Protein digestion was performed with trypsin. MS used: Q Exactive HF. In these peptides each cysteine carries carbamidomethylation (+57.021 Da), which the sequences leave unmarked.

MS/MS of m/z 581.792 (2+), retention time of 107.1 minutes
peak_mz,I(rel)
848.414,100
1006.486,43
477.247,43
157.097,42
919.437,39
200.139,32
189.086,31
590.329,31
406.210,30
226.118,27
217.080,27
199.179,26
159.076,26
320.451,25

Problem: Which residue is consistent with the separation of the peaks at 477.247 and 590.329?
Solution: Gap of 113.082 observed, consistent with residue mass 113.084 for leucine or isoleucine (L/I).

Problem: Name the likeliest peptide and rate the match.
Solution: GVSAEELAGMAK
Confidence in the match: 99%
Competing matches: none in contention

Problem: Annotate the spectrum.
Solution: 848.414 y8; 1006.486 y10; 477.247 y5; 157.097 b2; 200.139 y2-H2O; 590.329 y6; 406.210 y4; 226.118 b3-H2O; 159.076 SA internal

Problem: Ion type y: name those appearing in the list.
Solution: y4, y5, y6, y8 and y10.

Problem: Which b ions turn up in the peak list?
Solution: b2.

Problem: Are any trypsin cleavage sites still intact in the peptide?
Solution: Missed cleavages: none.